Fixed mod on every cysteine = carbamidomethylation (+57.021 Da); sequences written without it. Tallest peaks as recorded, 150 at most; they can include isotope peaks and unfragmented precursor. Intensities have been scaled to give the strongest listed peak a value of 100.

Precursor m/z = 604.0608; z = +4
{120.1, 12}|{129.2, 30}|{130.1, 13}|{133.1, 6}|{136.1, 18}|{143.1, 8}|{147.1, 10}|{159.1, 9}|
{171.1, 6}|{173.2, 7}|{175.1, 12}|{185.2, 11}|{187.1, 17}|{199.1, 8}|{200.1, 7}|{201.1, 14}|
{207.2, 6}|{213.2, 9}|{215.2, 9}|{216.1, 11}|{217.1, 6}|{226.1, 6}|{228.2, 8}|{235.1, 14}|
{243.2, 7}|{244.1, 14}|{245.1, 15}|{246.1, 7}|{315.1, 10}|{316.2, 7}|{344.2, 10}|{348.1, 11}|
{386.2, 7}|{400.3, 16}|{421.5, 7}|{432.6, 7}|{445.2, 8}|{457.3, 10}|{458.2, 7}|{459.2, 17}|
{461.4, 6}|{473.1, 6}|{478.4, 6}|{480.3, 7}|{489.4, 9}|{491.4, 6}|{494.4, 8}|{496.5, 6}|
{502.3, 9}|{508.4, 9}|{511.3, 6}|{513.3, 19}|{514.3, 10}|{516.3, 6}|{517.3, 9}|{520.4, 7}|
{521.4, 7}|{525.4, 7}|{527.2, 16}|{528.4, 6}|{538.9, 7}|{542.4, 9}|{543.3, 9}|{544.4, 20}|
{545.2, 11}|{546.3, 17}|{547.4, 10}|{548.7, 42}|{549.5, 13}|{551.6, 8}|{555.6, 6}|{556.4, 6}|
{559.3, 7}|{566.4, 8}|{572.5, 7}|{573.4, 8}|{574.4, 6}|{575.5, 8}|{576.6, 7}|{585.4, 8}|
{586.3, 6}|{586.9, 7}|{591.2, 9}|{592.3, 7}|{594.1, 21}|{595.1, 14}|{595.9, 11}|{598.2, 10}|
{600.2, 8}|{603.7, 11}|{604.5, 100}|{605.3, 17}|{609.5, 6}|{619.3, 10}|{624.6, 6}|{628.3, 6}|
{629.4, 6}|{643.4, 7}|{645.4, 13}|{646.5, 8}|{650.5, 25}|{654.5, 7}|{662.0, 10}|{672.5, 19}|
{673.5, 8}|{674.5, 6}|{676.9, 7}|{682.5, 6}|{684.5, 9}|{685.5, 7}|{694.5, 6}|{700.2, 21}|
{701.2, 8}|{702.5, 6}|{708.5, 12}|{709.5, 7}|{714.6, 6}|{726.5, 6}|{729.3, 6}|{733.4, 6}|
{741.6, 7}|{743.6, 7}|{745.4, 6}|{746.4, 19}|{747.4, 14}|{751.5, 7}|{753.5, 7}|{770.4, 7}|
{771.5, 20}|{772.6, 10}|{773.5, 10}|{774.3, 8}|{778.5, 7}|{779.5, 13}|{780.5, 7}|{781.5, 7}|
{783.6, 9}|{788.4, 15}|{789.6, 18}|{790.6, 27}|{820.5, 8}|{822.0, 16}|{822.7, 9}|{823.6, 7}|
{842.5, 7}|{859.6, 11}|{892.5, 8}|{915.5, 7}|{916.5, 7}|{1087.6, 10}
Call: VKDAEEVPM(ox)VLVGNKCDLPQR (prob. 99%)
Mass error: -0.0 ppm; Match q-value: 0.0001; Protein: small monomeric GTPase (A0A913X460); Neutral mass: 2412.214 Da
Marked peaks: 175.1 y1, 228.2 b2, 400.3 y3, 513.3 y4, 525.4 b5-H2O, 544.4 y9^2+, 548.7 y14^3+, 594.1 y10^2+, 628.3 y5, 650.5 y11^2+, 672.5 b6, 673.5 b6 isotope, 700.2 y12^2+, 770.4 y6-H2O, 771.5 b7, 772.6 b7 isotope, 773.5 y13^2+, 788.4 y6, 822.0 y14^2+, 916.5 y7, 1087.6 y9

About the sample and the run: Taxonomy: Exaiptasia diaphana. Recorded for this sample: material: host tissue fraction (symbionts removed). Proteolytic enzyme: trypsin. Peptides were fragmented with HCD and the spectra were recorded on Orbitrap Fusion Lumos. Fragment tolerance: 0.5 m/z.